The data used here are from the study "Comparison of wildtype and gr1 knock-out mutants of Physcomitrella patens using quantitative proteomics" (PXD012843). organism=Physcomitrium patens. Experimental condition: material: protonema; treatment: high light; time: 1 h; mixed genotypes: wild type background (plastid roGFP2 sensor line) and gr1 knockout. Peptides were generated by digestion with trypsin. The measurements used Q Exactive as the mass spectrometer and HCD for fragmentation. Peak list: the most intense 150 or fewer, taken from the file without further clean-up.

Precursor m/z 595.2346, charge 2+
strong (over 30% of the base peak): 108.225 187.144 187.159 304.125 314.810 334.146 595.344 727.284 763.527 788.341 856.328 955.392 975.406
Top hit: M(ox)SVEYDNC(cam)R - highly likely, 90%
Modifications: oxidation on M1 and carbamidomethylation on C8
Molecular formula: C46H72N14O19S2
Theoretical neutral mass: 1188.4540 Da
Intensity explained: 38%
Bond coverage: 3 of 8
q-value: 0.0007
Measured neutral mass: 1188.455 Da
Stretches of unproven order: M1-S2, Y5-R9
Explained peaks: 727.28 y5; 856.33 y6; 955.39 y7; 334.15 b3